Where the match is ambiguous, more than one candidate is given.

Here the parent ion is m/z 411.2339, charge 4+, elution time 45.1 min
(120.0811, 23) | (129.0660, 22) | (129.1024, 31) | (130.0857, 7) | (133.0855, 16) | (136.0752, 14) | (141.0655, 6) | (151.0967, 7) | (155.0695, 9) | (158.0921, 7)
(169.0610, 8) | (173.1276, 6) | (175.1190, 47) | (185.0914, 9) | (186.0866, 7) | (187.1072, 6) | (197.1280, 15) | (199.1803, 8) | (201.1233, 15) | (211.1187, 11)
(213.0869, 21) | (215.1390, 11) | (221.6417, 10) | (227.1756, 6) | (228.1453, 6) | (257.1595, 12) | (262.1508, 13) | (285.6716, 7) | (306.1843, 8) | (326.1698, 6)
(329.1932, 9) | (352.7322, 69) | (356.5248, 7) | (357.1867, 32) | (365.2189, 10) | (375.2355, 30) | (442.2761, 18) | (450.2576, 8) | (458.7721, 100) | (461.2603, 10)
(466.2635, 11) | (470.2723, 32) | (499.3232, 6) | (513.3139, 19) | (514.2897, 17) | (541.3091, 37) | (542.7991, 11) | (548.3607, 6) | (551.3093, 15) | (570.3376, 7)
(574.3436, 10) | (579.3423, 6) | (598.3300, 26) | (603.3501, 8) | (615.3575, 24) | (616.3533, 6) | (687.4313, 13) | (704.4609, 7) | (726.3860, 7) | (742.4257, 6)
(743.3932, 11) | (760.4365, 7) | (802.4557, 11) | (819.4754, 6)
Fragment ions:
m/z 175.1190: y1 +R
m/z 704.4609: y5
m/z 352.7322: y5++
m/z 819.4754: y6 +D
m/z 458.7721: y7++ +P
m/z 306.1843: y7+++
m/z 551.3093: y9++ +GQ
m/z 228.1453: b2 +AR
m/z 357.1867: b3 +E
m/z 470.2723: b4 +L
m/z 541.3091: b5 +A
m/z 598.3300: b6 +G
m/z 726.3860: b7 +Q
m/z 158.0921: y1-NH3
m/z 461.2603: y3-NH3
m/z 574.3436: y4-NH3
m/z 687.4313: y5-NH3
m/z 802.4557: y6-NH3
m/z 450.2576: y7-NH3++
m/z 514.2897: y8-NH3++
m/z 542.7991: y9-NH3++
m/z 211.1187: b2-NH3
m/z 262.1508: b5-H2O++
m/z 329.1932: a3
m/z 442.2761: a4
m/z 513.3139: a5
m/z 570.3376: a6
m/z 129.0660: int AG
m/z 185.0914: int PD-CO
m/z 186.0866: int GQ
m/z 199.1803: int LL-CO
m/z 213.0869: int PD
m/z 227.1756: int LL
m/z 326.1698: int PDL
m/z 742.4257: int PDLLFR
m/z 120.0811: Imm-F
Peptide call: ARELAGQPDLLFRR (confidence 99%)
Modified residues: none | Mass error: -2.8 ppm | Matched intensity: 68% | Precursor neutral mass: 1640.906 Da

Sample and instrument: Digestion was done with trypsin. These are HCD spectra acquired on Q Exactive.